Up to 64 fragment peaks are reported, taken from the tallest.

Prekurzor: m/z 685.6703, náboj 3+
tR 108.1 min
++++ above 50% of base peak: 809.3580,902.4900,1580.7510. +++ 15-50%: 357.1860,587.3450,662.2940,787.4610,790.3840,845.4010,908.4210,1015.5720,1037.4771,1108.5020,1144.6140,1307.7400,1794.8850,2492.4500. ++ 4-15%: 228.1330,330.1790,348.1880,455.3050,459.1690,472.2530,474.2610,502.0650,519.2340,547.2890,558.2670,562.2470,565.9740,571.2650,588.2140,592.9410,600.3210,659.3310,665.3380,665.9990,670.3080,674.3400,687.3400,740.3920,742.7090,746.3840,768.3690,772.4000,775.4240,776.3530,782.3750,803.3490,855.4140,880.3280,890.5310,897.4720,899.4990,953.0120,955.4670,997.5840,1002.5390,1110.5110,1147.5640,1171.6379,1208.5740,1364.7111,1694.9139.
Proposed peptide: FLSQPFQVAEVFTGHM[Dioxidation]GK
Certainty: 30%
Precursor neutral mass: 2053.989 Da
Fragment matches: 330.1790 [b3-H2O], 348.1880 [b3], 472.2530 [int(PFQV)], 519.2340 [y9^2], 662.2940 [y6], 790.3840 [y14^2], 809.3580 [y7], 845.4010 [y15-H2O^2], 908.4210 [y8], 1037.4771 [y9], 1108.5020 [y10], 1147.5640 [b10]

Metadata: The sample comes from Homo sapiens. Sample conditions: material: esophageal biopsy. Digestion of the proteins employed trypsin. Instrument: timsTOF Pro 2.